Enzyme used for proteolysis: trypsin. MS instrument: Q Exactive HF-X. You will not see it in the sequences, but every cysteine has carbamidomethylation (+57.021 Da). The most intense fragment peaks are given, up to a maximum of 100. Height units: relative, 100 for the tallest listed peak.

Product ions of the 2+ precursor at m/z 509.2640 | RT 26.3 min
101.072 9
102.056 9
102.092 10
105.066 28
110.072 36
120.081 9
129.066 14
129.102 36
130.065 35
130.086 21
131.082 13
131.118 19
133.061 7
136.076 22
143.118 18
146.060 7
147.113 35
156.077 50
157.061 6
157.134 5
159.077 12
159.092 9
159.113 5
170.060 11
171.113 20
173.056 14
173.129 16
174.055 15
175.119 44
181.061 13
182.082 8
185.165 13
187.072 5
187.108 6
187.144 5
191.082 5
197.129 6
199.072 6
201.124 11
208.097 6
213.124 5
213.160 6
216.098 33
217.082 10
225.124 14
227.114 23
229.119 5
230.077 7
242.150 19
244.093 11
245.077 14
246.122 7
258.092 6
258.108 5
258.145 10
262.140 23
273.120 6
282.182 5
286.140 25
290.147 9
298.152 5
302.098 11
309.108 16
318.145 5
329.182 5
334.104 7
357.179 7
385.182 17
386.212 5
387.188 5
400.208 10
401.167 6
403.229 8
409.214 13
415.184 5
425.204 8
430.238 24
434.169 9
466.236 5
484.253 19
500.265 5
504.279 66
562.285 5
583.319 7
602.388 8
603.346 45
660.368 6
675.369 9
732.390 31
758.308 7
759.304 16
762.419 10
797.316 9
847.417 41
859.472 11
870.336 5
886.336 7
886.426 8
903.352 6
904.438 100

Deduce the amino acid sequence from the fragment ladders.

Given a precursor m/z of 509.2640 and a charge of 2+, the neutral mass equals 1016.513 Da.

Stepping through the y ions from the C-terminus, beginning from water plus a proton (19.018):
y1 175.119: +156.101 = R
y2 290.147: +115.028 = D
y3 403.229: +113.082 = L/I
y4 504.279: +101.050 = T
y5 603.346: +99.067 = V
y6 732.390: +129.044 = E
y7 847.417: +115.027 = D
y8 904.438: +57.021 = G
Step from the last y ion to MH+: 113.08 = L/I

b ladder (N-terminus first), start = proton (1.007):
b2 171.113: +170.106 = a gap that may be A + V, or G + L/I (this step gives no order)
b3 286.140: +115.027 = D
b4 415.184: +129.044 = E

The spectrum matches LGDEVTLDR, whose calculated mass is 1016.514 Da. The masses do not tell L from I, so that choice is not read from the ladders.

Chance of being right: 99%
Fragment matches: 175.119 -> y1 | 290.147 -> y2 | 403.229 -> y3 | 504.279 -> y4 | 603.346 -> y5 | 732.390 -> y6 | 847.417 -> y7 | 904.438 -> y8 | 171.113 -> b2 | 286.140 -> b3 | 415.184 -> b4 | 273.120 -> y2-NH3 | 886.426 -> y8-H2O | 143.118 -> a2 | 258.145 -> a3 | 387.188 -> a4 | 302.098 -> internal-GDE | 401.167 -> internal-GDEV | 102.056 -> imm(E)